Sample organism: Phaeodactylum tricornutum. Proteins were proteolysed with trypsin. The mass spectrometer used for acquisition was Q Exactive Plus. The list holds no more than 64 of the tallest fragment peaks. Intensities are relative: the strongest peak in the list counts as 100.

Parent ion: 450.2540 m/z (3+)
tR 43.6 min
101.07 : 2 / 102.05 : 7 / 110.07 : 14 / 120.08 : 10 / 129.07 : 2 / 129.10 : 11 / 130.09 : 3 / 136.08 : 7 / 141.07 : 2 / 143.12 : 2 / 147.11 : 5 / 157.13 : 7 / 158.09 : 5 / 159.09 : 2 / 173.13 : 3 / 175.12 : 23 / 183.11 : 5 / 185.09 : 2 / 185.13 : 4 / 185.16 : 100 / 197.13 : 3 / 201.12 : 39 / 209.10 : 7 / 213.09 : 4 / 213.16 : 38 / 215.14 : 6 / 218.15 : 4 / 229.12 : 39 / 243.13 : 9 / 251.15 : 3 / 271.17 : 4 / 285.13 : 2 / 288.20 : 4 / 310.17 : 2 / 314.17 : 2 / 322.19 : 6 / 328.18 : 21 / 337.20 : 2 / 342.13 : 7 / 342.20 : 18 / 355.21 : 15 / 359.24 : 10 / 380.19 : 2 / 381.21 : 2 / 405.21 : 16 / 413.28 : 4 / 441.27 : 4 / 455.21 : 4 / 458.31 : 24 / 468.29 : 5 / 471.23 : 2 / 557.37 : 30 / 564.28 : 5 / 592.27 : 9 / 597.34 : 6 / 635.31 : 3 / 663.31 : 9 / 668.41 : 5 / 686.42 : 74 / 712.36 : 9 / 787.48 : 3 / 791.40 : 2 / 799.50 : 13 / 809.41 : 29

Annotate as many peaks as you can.
147.11 [y1]; 218.15 [y2]; 355.21 [y3]; 468.29 [y4]; 597.34 [y5]; 712.36 [y6]; 809.41 [y7]; 405.21 [y7 2+]; 213.16 [b2]; 328.18 [b3]; 441.27 [b4]; 129.10 [y1-H2O]; 130.09 [y1-NH3]; 201.12 [y2-NH3]; 337.20 [y3-H2O]; 791.40 [y7-H2O]; 310.17 [b3-H2O]; 185.16 [a2]; 413.28 [a4]; 185.09 [internal PD-CO]; 197.13 [internal VP]; 209.10 [internal HA]; 213.09 [internal PD]; 215.14 [internal EI-CO]; 229.12 [internal LD]; 243.13 [internal EI]; 251.15 [internal IH]; 322.19 [internal IHA]; 342.13 [internal PDE]; 380.19 [internal EIH]; 455.21 [internal PDEI]; 592.27 [internal PDEIH]; 663.31 [internal PDEIHA]; 102.05 [immonium E]; 110.07 [immonium H]

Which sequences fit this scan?
VLDLVPDEIHAK [0.99]
Likely also present: VLEVVALR, 2+, precursor 449.79. Ions: 175.12 [y1]; 288.20 [y2]; 342.20 [b3]; 359.24 [y3]; 458.31 [y4]; 557.37 [y5]; 686.42 [y6]; 799.50 [y7]